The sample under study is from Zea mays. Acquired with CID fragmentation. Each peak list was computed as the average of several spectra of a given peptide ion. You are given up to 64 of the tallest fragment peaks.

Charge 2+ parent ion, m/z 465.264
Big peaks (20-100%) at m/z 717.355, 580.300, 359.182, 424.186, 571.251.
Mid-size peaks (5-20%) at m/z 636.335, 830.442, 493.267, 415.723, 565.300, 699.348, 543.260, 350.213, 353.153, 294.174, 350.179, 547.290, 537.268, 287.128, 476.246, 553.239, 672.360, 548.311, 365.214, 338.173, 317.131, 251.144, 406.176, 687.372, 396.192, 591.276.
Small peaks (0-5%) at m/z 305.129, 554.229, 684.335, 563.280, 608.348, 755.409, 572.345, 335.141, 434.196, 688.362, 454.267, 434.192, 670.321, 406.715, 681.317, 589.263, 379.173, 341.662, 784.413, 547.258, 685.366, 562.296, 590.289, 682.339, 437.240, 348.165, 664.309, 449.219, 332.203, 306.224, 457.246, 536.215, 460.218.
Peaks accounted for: {"294.174": "y2", "365.214": "y3", "493.267": "y4", "580.300": "y5", "717.355": "y6", "359.182": "y6++", "830.442": "y7", "415.723": "y7++", "350.213": "b3", "437.240": "b4", "565.300": "b5", "636.335": "b6", "476.246": "y4-NH3", "562.296": "y5-H2O", "563.280": "y5-NH3", "699.348": "y6-H2O", "350.179": "y6-H2O++", "406.715": "y7-H2O++", "332.203": "b3-H2O", "547.290": "b5-H2O", "608.348": "a6", "251.144": "IH internal", "287.128": "SQA internal", "335.141": "HSQ-H2O internal", "338.173": "IHS internal", "353.153": "HSQ internal", "424.186": "HSQA internal", "434.196": "SQAF internal"}
Matches: {"VIHSQAFK": "99%"}
Modified residues: none
Chemical formula: C43H68N12O11
Theoretical neutral mass: 928.5131 Da